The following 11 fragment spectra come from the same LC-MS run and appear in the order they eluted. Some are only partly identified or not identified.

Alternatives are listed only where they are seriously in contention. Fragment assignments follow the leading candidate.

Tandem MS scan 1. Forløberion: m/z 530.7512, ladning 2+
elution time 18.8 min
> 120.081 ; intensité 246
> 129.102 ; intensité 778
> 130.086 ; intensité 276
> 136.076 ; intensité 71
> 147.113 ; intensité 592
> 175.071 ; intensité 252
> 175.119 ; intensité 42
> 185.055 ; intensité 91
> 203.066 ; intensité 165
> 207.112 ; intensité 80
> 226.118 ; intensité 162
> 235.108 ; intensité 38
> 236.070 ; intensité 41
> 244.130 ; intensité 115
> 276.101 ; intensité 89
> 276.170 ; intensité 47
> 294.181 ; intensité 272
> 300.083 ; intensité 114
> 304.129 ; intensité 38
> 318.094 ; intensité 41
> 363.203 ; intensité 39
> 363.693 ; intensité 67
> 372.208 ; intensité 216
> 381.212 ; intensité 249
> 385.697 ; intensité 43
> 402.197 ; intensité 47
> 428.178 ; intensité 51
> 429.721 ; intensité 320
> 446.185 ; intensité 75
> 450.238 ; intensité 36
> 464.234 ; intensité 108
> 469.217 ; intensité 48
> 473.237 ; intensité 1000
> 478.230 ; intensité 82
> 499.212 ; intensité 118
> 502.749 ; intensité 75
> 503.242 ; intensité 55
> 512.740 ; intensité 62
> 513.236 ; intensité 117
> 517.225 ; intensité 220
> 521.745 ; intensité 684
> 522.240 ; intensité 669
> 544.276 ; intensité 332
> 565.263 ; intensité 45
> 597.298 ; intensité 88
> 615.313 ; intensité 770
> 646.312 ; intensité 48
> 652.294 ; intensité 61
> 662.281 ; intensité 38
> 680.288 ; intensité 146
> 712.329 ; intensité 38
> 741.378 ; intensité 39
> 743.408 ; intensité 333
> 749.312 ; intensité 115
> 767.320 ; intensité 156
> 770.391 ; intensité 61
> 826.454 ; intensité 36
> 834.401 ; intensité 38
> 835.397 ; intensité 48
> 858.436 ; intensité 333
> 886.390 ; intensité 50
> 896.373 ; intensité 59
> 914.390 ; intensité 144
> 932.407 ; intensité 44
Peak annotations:
y8++: 473.237
y1-H2O: 129.102
y5: 615.313
prec-H2O++: 521.745
prec-NH3++: 522.240
y1: 147.113
y6: 743.408
y7: 858.436
y4: 544.276
y7++: 429.721
y1-NH3: 130.086
y2: 294.181
a2: 175.071
y3: 381.212
imm. F: 120.081
b5: 517.225
y6++: 372.208
b2: 203.066
b7: 767.320
b6: 680.288
b8: 914.390
b5-H2O: 499.212
int. DK: 244.130
b7-H2O: 749.312
b3-H2O: 300.083
y8-H2O++: 464.234
b2-H2O: 185.055
y5-H2O: 597.298
int. DKAY: 478.230
int. AY-CO: 207.112
b4: 446.185
imm. Y: 136.076
y6-NH3++: 363.693
a6: 652.294
b8-H2O: 896.373
b4-H2O: 428.178
a8: 886.390
int. SDKA: 402.197
y2-H2O: 276.170
b3: 318.094
y3-H2O: 363.203
int. AY: 235.108
b6-H2O: 662.281
int. KAYS: 450.238
Shortlist:
1) DSDKAYSFK	confident
Share of listed intensity explained: 89%; Backbone bonds with an ion: 8 of 8

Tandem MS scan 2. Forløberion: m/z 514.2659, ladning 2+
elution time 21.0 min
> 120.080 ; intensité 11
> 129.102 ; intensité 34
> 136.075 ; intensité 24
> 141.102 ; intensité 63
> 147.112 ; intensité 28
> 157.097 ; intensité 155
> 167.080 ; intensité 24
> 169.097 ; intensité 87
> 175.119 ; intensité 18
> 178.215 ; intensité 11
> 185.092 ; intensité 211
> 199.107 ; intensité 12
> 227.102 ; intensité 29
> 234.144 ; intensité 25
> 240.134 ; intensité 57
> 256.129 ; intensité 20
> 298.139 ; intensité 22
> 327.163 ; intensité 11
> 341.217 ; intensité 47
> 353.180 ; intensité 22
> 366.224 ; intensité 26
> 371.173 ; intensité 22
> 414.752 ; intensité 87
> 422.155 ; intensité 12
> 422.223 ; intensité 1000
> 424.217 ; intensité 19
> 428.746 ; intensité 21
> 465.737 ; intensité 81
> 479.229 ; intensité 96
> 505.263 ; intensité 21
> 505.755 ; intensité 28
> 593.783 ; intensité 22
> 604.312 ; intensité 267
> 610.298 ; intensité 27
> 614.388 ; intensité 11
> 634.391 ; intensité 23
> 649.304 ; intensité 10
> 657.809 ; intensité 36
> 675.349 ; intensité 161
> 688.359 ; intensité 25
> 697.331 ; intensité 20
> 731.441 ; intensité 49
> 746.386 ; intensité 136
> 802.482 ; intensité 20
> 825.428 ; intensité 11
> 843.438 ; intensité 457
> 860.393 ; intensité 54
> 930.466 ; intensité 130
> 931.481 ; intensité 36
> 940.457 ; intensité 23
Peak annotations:
y8++: 422.223
y8: 843.438
y5: 604.312
b2: 185.092
y6: 675.349
a2: 157.097
y7: 746.386
y9: 930.466
int. PA: 169.097
y9++: 465.737
int. PA-CO: 141.102
int. PAA: 240.134
y9 M+1: 931.481
y1-H2O: 129.102
prec-NH3++: 505.755
y1: 147.112
int. PAAPC(cam)L: 610.298
y2: 234.144
b2-H2O: 167.080
b4: 353.180
int. PC(cam)L: 371.173
prec-H2O++: 505.263
int. SPA: 256.129
b5: 424.217
int. SPAA: 327.163
y8-H2O: 825.428
Shortlist:
1) PSPAAPC(cam)LSK	confident
Share of listed intensity explained: 82%; Backbone bonds with an ion: 7 of 9

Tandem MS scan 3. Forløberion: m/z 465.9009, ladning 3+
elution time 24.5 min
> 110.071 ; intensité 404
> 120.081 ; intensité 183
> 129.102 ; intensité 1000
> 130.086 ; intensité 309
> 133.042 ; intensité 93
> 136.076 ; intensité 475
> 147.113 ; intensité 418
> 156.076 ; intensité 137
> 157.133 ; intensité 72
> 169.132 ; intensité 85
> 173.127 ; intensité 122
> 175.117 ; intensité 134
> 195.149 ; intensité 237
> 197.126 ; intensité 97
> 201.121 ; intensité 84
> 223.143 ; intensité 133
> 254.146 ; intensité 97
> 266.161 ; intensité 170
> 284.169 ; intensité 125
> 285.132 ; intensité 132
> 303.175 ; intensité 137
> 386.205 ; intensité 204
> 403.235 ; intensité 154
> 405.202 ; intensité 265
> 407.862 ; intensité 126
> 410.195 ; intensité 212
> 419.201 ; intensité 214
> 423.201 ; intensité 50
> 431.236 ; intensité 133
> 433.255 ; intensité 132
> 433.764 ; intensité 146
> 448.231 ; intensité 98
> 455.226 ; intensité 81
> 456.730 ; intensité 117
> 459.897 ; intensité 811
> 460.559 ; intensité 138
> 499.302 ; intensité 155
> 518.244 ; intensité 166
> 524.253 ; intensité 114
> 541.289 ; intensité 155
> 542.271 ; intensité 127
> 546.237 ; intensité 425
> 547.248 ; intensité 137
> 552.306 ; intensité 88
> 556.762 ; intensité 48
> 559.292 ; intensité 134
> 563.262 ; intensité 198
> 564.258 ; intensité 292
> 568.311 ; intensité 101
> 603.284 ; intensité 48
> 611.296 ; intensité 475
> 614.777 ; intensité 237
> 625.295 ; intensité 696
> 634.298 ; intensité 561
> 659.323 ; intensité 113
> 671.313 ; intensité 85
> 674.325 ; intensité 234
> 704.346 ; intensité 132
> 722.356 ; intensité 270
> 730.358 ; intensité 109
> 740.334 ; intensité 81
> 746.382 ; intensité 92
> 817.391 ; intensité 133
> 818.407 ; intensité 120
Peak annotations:
y1-H2O: 129.102
prec-H2O+++: 459.897
b9++: 625.295
imm. Y: 136.076
b4: 546.237
y1: 147.113
imm. H: 110.071
y1-NH3: 130.086
y5: 722.356
a2: 195.149
b5: 674.325
b6++: 419.201
b6-H2O++: 410.195
b3: 386.205
imm. F: 120.081
y2-H2O: 266.161
a4: 518.244
y4-H2O: 541.289
b4 M+1: 547.248
y4: 559.292
b2: 223.143
y3: 431.236
int. FH: 285.132
y4-NH3: 542.271
y2: 284.169
imm. C(cam): 133.042
b8++: 556.762
Shortlist:
1) (+26)-PVYC(cam)KYQFHK	fairly confident
Share of listed intensity explained: 59%; Backbone bonds with an ion: 8 of 9

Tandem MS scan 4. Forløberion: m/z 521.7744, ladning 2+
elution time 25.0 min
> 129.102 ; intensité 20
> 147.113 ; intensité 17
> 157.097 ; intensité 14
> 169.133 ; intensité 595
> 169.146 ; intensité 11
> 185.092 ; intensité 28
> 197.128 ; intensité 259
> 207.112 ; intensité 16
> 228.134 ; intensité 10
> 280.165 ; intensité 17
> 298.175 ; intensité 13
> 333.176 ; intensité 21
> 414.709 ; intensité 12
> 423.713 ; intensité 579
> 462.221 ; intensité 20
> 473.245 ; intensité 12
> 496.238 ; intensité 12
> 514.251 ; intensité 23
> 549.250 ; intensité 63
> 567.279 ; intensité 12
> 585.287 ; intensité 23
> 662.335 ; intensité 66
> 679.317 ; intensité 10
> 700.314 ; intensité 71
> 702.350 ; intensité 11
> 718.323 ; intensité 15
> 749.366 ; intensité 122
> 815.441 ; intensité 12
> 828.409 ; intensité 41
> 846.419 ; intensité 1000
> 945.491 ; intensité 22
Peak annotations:
y8: 846.419
a2: 169.133
y8++: 423.713
b2: 197.128
y7: 749.366
y6: 662.335
y5: 549.250
y8-H2O: 828.409
int. PS: 185.092
int. PSLSE: 514.251
int. PSLSEA: 585.287
y9: 945.491
y3: 333.176
y4: 462.221
y1-H2O: 129.102
int. PSL-H2O: 280.165
y1: 147.113
int. PS-CO: 157.097
int. PSL: 298.175
y8-H2O++: 414.709
y9++: 473.245
Shortlist:
1) PVPSLSEADK	confident
Share of listed intensity explained: 94%; Backbone bonds with an ion: 8 of 9

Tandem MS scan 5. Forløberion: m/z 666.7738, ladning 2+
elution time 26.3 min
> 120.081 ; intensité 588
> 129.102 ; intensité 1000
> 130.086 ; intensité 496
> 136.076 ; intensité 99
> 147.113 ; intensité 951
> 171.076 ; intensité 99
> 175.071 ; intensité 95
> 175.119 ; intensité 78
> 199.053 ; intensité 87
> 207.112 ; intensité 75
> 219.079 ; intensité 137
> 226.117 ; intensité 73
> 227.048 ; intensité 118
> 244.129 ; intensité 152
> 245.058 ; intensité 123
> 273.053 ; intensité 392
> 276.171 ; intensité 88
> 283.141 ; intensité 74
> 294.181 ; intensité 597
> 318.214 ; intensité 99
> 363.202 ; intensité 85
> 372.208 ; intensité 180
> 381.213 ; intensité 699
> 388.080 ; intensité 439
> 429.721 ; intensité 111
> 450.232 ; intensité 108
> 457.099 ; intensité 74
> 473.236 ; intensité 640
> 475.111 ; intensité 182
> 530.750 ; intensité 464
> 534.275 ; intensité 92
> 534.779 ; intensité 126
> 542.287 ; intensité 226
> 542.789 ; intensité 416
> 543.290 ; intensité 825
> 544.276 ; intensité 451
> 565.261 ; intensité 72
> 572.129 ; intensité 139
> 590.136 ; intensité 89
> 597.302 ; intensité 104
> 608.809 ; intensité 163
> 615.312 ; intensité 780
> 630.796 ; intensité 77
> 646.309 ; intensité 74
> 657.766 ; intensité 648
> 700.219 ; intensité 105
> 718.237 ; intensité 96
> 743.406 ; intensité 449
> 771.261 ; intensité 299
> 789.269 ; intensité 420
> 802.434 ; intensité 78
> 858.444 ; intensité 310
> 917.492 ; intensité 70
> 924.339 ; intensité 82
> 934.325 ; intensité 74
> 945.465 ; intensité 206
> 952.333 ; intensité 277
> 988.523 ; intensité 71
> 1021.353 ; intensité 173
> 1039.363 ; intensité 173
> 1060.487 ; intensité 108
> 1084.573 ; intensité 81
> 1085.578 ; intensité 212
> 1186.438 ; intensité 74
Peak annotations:
y1-H2O: 129.102
y1: 147.113
y5: 615.312
y3: 381.213
prec-H2O++: 657.766
y8++: 473.236
y2: 294.181
imm. F: 120.081
y1-NH3: 130.086
y9++: 530.750
y4: 544.276
y6: 743.406
b3: 388.080
b7: 789.269
b2: 273.053
b7-H2O: 771.261
b8: 952.333
y8: 945.465
b4: 475.111
y6++: 372.208
b9: 1039.363
b9-H2O: 1021.353
int. DK: 244.129
b5-H2O: 572.129
a2: 245.058
y7++: 429.721
int. KAYS: 450.232
y9: 1060.487
b6-H2O: 700.219
y5-H2O: 597.302
imm. Y: 136.076
b6: 718.237
b5: 590.136
y2-H2O: 276.171
y3-H2O: 363.202
a8: 924.339
b8-H2O: 934.325
b10: 1186.438
b4-H2O: 457.099
Shortlist:
1) C(pyrocam)EDSDKAYSFK	leaning

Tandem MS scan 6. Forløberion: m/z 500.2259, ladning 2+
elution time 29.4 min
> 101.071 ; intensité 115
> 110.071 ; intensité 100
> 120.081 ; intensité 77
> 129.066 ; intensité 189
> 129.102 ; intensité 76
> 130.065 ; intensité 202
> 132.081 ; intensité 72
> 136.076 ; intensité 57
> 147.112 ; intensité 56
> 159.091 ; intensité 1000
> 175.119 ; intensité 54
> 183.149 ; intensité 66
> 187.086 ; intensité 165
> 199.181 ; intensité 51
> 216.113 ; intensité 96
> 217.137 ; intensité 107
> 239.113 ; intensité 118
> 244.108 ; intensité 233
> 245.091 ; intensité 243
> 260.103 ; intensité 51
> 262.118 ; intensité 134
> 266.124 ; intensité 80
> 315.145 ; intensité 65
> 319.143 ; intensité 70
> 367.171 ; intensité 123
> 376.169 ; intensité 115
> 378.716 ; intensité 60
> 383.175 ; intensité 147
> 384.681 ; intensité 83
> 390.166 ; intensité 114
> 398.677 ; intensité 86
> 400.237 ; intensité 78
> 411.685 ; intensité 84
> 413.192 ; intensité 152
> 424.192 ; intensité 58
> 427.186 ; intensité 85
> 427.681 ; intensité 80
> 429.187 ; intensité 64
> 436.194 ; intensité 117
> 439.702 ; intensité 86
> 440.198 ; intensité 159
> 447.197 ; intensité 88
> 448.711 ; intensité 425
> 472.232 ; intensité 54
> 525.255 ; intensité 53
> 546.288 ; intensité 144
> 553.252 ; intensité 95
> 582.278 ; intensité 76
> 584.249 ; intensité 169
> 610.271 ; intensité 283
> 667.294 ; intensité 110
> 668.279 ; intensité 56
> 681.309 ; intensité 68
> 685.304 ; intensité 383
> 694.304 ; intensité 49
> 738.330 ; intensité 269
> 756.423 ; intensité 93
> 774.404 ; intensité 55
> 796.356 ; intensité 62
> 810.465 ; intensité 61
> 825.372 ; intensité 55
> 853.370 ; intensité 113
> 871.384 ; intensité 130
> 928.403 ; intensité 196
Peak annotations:
imm. W: 159.091
y6: 685.304
b7: 738.330
y2-H2O: 244.108
y8: 928.403
b2: 129.066
y2: 262.118
y7: 871.384
int. THQ: 367.171
int. TH: 239.113
y7++: 436.194
a2: 101.071
y7-H2O: 853.370
y6-H2O: 667.294
imm. H: 110.071
b5: 553.252
y4: 447.197
y7-H2O++: 427.186
int. HQ: 266.124
y7-NH3++: 427.681
y3: 319.143
b6: 681.309
b3: 315.145
y4-H2O: 429.187
int. THQG: 424.192
y6-NH3: 668.279
a5: 525.255
Shortlist:
1) AGWTHQGWG	confident
Share of listed intensity explained: 51%; Backbone bonds with an ion: 6 of 8

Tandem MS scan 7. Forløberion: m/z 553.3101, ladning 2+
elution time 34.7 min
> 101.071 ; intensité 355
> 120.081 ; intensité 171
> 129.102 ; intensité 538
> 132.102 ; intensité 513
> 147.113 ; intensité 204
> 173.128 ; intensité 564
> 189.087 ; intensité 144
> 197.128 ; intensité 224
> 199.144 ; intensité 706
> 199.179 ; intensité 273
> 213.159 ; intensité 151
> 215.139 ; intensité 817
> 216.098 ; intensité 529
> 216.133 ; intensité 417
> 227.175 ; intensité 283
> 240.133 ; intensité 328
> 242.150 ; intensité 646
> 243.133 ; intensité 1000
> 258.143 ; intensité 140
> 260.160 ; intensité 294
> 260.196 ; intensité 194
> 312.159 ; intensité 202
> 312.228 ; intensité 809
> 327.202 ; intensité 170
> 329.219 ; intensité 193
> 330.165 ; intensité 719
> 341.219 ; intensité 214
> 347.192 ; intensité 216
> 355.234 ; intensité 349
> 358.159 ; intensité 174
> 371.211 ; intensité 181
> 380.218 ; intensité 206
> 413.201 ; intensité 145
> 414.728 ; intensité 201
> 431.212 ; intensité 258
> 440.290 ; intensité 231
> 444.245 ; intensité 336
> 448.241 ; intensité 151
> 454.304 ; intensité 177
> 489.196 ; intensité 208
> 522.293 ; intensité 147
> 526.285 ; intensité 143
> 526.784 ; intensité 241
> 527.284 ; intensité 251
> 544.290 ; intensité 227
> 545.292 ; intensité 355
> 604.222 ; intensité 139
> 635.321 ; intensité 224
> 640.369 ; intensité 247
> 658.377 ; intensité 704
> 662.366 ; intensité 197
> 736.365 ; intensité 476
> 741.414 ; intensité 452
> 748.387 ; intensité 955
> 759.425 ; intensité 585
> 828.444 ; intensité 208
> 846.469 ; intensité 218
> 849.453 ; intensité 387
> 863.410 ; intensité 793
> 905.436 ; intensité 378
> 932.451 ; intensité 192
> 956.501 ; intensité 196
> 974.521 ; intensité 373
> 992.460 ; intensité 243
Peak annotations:
y2-NH3: 243.133
y3-NH3: 330.165
b6: 658.377
y2-H2O: 242.150
b7: 759.425
y1: 132.102
b7-H2O: 741.414
b2: 216.133
b9: 974.521
b5: 545.292
imm. Q: 101.071
b4: 444.245
y2: 260.160
y4-NH3: 431.212
b5-H2O: 527.284
b6-H2O: 640.369
y3: 347.192
b8-H2O: 828.444
b7++: 380.218
b8-H2O++: 414.728
y6: 662.366
b9-H2O: 956.501
b3: 329.219
b7-H2O++: 371.211
y4: 448.241
Shortlist:
1) SKIDTLTSQL	confident
Share of listed intensity explained: 42%; Backbone bonds with an ion: 8 of 9

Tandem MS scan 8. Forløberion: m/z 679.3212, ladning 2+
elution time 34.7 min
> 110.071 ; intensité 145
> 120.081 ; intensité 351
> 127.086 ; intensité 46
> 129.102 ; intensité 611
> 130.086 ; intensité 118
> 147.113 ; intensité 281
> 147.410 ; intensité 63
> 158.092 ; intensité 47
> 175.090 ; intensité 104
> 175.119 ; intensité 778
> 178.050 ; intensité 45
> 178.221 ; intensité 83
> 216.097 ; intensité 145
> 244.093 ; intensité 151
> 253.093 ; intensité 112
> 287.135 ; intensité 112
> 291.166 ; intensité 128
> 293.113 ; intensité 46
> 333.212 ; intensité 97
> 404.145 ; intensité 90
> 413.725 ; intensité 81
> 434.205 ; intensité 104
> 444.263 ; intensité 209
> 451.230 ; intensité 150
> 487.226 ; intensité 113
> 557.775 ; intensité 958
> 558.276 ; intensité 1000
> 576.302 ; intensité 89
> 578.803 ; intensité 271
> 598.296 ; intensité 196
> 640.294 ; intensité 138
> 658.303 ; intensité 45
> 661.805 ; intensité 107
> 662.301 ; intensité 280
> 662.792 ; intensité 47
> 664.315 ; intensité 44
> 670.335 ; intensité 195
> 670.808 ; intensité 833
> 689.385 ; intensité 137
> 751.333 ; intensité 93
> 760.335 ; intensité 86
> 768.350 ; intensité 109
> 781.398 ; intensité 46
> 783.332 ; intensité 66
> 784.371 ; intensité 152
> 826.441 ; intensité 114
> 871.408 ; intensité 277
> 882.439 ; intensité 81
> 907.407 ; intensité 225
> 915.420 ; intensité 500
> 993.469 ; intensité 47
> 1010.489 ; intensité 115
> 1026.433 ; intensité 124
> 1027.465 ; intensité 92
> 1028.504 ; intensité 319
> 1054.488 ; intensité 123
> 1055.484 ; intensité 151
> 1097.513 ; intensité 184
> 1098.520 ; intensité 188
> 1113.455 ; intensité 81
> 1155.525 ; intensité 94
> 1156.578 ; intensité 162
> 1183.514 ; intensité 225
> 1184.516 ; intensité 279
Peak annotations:
y8++ M+1: 558.276
y8++: 557.775
prec-NH3++: 670.808
y1: 175.119
imm. F: 120.081
b9 M+1: 1184.516
y6: 871.408
b9: 1183.514
b7: 907.407
y4: 598.296
y8-NH3 M+1: 1098.520
y8-NH3: 1097.513
y5: 784.371
b2: 244.093
y3: 451.230
a2: 216.097
y7-NH3: 1010.489
b4: 487.226
y2-NH3: 287.135
y3-NH3: 434.205
a9: 1155.525
b6: 760.335
y1-NH3: 158.092
Shortlist:
1) NESRSWFFER	confident
Share of listed intensity explained: 54%; Backbone bonds with an ion: 6 of 9

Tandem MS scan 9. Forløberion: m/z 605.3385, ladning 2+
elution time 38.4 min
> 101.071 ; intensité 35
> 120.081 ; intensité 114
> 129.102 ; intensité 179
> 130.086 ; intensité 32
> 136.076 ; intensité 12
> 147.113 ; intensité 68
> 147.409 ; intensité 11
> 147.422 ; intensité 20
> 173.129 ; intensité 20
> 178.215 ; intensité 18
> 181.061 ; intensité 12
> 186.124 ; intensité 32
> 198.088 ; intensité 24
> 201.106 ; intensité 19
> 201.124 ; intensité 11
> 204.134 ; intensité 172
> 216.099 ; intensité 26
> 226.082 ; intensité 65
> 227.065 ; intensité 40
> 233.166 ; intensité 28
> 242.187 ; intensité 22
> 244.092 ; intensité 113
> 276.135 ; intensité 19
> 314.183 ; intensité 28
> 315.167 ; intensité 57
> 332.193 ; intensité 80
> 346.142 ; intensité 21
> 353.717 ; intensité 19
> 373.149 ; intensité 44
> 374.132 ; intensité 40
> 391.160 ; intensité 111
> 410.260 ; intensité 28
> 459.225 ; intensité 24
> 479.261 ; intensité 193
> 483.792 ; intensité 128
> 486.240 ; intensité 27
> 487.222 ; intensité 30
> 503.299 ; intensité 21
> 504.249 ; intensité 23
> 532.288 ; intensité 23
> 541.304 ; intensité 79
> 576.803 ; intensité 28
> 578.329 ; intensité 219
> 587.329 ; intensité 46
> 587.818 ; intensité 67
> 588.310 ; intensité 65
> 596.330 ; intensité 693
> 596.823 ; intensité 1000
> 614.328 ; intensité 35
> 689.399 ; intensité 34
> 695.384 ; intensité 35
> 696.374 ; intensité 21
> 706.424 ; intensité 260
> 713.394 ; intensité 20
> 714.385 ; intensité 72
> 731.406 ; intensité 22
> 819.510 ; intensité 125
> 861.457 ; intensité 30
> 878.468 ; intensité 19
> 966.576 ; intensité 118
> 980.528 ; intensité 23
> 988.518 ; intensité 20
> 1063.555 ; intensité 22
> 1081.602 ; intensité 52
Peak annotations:
prec-NH3++: 596.823
prec-H2O++: 596.330
y6: 706.424
y5: 578.329
y4: 479.261
y1-H2O: 129.102
y2: 204.134
y8++: 483.792
y7: 819.510
y8: 966.576
imm. F: 120.081
b2: 244.092
b3: 391.160
y3: 332.193
y9++: 541.304
b6-NH3: 714.385
y1: 147.113
b2-H2O: 226.082
y3-NH3: 315.167
y9: 1081.602
b3-H2O: 373.149
b2-NH3: 227.065
b3-NH3: 374.132
a1: 101.071
b5-H2O: 614.328
y6-NH3: 689.399
y2-H2O: 186.124
y1-NH3: 130.086
b7-NH3: 861.457
b4-NH3: 487.222
y3-H2O: 314.183
y7++: 410.260
b4-H2O: 486.240
a2: 216.099
b9++: 532.288
b4: 504.249
int. LK: 242.187
b9: 1063.555
b6: 731.406
int. KVFQ: 503.299
b8-H2O: 988.518
b6-H2O: 713.394
y6++: 353.717
int. FQ: 276.135
Shortlist:
1) QDFLKVFQGK	fairly confident
Share of listed intensity explained: 90%; Backbone bonds with an ion: 9 of 9

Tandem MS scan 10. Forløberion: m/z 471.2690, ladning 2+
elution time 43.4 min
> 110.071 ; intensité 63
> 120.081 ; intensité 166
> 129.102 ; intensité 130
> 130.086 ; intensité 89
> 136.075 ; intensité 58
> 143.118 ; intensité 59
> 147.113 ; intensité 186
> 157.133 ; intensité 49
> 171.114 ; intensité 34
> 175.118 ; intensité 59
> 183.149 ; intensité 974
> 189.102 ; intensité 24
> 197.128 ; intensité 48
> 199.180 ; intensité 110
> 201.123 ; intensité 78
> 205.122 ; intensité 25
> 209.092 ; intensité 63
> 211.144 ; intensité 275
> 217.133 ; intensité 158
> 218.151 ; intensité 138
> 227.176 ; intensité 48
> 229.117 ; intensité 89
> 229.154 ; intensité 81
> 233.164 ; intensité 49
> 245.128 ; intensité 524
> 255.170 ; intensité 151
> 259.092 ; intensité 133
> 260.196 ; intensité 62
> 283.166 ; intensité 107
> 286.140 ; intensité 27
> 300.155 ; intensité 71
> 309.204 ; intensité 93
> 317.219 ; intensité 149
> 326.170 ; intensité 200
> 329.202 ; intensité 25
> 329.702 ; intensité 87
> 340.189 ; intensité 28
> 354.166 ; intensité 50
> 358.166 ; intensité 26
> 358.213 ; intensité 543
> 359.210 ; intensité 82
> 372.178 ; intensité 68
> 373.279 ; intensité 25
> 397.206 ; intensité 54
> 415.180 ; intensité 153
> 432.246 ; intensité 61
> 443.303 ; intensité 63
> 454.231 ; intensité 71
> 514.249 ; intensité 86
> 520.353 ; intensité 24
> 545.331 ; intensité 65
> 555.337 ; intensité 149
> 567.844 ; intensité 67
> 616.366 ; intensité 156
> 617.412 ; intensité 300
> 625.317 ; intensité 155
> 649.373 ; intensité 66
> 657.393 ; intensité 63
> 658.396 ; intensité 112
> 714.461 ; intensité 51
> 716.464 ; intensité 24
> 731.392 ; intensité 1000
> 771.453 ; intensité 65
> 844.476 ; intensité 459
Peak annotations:
y7: 731.392
a2: 183.149
y8: 844.476
b2: 211.144
b3: 326.170
y1: 147.113
y6: 616.366
b6: 625.317
int. DALD: 415.180
y3: 317.219
y2: 218.151
y1-H2O: 129.102
y1-NH3: 130.086
int. ID: 229.117
y2-NH3: 201.123
int. IDA: 300.155
y5: 545.331
y4: 432.246
int. VA-CO: 143.118
b4: 397.206
int. VA: 171.114
int. DVA: 286.140
Shortlist:
1) PIDALDVAK	confident
Share of listed intensity explained: 53%; Backbone bonds with an ion: 8 of 8

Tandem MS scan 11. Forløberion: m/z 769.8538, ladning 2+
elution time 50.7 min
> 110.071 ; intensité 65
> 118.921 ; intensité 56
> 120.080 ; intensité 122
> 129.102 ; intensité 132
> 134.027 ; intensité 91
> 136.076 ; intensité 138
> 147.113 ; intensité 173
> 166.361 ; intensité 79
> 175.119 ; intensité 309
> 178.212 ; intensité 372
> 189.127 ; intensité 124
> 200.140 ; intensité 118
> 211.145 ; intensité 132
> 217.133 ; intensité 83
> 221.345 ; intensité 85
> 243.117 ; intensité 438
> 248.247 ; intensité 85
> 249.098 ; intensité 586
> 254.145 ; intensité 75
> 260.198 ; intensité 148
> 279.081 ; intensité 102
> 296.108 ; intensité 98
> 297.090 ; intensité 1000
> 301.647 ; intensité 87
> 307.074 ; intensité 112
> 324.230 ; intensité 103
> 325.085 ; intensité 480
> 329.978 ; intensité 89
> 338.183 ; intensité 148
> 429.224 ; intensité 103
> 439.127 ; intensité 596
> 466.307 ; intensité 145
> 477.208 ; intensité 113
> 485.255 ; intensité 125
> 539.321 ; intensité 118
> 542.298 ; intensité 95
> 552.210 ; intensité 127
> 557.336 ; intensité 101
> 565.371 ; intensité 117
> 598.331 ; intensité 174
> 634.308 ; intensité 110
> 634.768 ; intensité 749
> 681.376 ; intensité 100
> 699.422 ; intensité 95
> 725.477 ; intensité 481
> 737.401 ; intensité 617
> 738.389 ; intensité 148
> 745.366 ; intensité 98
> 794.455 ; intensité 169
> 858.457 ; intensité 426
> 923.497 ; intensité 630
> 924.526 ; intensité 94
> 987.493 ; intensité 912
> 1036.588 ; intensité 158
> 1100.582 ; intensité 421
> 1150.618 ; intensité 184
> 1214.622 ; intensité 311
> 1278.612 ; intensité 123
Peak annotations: nothing assigned
Shortlist: no confident match

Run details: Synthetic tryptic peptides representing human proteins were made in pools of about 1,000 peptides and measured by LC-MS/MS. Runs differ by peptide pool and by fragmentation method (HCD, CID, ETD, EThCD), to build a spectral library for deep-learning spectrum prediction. Experimental condition: run type: standard; material: synthetic tryptic peptide pool. Spectra were acquired by HCD fragmentation; the instrument was Orbitrap Fusion ETD. Origin: chemical peptide synthesis.